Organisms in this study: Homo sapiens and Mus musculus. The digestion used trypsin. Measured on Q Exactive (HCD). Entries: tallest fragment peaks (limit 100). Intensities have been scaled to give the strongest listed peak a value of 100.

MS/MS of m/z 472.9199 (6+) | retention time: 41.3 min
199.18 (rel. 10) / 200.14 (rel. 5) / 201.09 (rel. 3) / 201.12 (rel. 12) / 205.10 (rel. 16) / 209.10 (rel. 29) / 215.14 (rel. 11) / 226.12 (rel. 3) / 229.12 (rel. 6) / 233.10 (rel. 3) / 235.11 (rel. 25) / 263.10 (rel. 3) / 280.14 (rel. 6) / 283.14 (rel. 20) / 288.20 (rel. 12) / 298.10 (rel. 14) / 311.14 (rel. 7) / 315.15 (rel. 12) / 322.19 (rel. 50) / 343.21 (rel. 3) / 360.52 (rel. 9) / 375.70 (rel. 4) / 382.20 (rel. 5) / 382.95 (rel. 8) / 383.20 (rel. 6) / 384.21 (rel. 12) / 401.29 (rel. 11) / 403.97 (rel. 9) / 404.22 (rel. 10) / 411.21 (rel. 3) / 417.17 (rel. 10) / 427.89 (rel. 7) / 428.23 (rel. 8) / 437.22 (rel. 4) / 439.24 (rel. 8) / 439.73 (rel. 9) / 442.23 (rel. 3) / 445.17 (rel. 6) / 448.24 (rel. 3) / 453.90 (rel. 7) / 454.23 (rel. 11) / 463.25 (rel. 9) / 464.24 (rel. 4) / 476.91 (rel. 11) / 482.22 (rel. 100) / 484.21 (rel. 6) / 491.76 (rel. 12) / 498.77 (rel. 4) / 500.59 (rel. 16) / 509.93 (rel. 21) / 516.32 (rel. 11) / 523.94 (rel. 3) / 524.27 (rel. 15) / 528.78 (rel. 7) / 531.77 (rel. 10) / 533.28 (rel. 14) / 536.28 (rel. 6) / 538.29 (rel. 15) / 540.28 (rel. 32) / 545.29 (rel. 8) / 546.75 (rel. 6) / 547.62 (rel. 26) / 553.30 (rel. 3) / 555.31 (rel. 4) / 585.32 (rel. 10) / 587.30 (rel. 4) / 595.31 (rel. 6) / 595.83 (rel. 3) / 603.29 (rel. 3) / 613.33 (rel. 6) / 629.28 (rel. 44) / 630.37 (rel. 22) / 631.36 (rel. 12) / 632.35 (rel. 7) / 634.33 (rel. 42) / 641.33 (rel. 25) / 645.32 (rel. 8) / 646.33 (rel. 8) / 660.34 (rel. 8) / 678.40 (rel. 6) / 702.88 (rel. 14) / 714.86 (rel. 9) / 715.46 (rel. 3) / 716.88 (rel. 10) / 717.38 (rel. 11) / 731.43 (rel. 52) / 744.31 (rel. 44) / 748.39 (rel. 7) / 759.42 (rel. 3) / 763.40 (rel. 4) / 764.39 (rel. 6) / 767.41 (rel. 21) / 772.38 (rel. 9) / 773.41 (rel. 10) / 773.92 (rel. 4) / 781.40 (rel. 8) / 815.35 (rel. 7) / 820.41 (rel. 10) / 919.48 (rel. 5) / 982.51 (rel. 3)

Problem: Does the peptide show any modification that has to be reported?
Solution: No, there is none to report.

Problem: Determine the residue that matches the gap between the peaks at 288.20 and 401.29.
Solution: The spacing of 113.09 matches leucine or isoleucine (L/I), whose residue mass is 113.08.

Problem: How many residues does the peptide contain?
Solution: Number of residues: 24.

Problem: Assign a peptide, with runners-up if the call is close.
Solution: AHAHLDTGRREPWLLPSQHNDIIR [0.99]

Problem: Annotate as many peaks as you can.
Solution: 288.20 [y2], 401.29 [y3], 516.32 [y4], 767.41 [y6], 384.21 [y6^2], 448.24 [y7^2], 982.51 [y8], 491.76 [y8^2], 540.28 [y9^2], 360.52 [y9^3], 209.10 [b2], 280.14 [b3], 645.32 [b6], 764.39 [b13^2], 509.93 [b13^3], 547.62 [b14^3], 585.32 [b15^3], 613.33 [y5-NH3], 375.70 [y6-NH3^2], 439.24 [y7-H2O^2], 439.73 [y7-NH3^2], 531.77 [y9-NH3^2], 322.19 [internal-AHL], 437.22 [internal-AHLD]

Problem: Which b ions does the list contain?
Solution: b2, b3, b6, b13, b14 and b15.

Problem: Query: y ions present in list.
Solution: y2, y3, y4, y6, y7, y8 and y9.

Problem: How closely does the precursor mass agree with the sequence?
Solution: The deviation from the calculated m/z of 472.9188 is +2.3 ppm.

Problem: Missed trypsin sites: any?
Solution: No cut occurred after R9 and R10, so the count is 2.